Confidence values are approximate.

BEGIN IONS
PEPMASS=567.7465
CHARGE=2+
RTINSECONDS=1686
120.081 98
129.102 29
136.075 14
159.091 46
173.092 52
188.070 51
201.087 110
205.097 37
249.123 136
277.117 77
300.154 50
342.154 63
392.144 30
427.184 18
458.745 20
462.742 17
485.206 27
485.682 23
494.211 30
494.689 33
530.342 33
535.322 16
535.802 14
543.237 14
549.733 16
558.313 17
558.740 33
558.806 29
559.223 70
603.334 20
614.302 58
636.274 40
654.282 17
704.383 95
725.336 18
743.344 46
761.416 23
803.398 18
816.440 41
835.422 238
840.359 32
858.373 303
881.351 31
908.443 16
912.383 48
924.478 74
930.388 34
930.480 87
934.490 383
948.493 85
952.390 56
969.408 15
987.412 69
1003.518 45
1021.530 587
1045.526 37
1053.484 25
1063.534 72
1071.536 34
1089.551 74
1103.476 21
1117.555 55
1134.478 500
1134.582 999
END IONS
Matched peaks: imm. F at 120.08, imm. W at 159.09, y(1) at 205.10, a(2) at 249.12, b(2) at 277.12, y(2) at 342.15, b(3) at 392.14, y(8)-H2O^2 at 485.21, y(8)^2 at 494.21, precursor-H2O^2 at 558.74, y(5) at 614.30, y(6)-H2O at 725.34, y(6) at 743.34, y(7)-H2O at 840.36, y(7) at 858.37, b(8)-H2O at 912.38, b(8) at 930.39, y(8)-H2O at 969.41, y(8) at 987.41, precursor at 1134.48
Best hit: FEDESGKHW
Match confidence: near certain
Other candidates: n/a
PTMs: none
Chemical formula: C51H67N13O17
Monoisotopic mass: 1133.4778 Da
Intensity explained: 31%
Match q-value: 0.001
Protein's organism: Homo sapiens

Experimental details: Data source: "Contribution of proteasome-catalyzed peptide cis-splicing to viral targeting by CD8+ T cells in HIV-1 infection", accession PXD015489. The sample material stems from Homo sapiens. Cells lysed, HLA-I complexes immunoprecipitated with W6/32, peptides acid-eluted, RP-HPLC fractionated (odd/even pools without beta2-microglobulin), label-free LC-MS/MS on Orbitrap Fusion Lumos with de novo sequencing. Conditions of this sample: strain: C8166; material: T cell line cells; treatment: HIV-1 IIIB infection; extract: HLA class I-bound peptides (W6/32 immunoprecipitation). The peptides were analyzed without enzymatic digestion. Spectra were acquired on Orbitrap Fusion Lumos.